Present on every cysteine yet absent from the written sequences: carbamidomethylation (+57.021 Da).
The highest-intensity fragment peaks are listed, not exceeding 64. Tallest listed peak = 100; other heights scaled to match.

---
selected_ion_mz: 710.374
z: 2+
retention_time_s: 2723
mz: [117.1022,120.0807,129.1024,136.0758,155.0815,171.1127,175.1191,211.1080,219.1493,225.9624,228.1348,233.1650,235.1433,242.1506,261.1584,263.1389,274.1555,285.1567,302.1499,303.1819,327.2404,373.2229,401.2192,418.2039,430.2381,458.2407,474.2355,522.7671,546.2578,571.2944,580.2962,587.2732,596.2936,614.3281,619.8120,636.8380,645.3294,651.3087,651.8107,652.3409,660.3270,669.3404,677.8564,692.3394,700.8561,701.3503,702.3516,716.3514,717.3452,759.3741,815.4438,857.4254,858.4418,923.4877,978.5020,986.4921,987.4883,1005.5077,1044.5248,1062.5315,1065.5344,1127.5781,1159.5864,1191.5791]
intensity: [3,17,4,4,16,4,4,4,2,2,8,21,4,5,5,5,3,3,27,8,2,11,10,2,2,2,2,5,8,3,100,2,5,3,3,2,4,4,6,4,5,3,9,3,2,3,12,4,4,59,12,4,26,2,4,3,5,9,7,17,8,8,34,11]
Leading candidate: FIPGFVGGVQDGAR (near certain, 99%)
Chemical formula: C65H98N18O18
Theoretical neutral mass: 1418.7306 Da
Bonds covered: 11 of 13
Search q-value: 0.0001
Measured neutral mass: 1418.733 Da
Order taken from the database: D11-A13
Peak annotations:
ion	m/z
y1+	175.1191
y4+	418.2039
y5+	546.2578
y6+	645.3294
y7+	702.3516
y8+	759.3741
y9+	858.4418
y10+	1005.5077
y11+	1062.5315
y12+	1159.5864
y12++	580.2962
y13++	636.8380
b2+	261.1584
y11-H2O+	1044.5248
y11-H2O++	522.7671
y12-H2O++	571.2944
a2+	233.1650
internal-PG	155.0815
internal-VQ	228.1348
internal-GVQ	285.1567
internal-PGF	302.1499
internal-PGFV	401.2192
internal-PGFVG	458.2407
immonium F	120.0807
Probable co-eluting peptide: LGAISYPQGLAMAK, charge 2, m/z 710.39; its peaks: b2+ 171.1127, b3+ 242.1506, y8+ 815.4438, y9+ 978.5020, y10+ 1065.5344

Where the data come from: The sample analysed here came from Scophthalmus maximus. Sample conditions: material: liver lipid droplets; time: 48 hours post-injection; treatment: PBS injection (control). The proteins were cleaved with trypsin. Instrument: Q Exactive HF (fragmentation by HCD).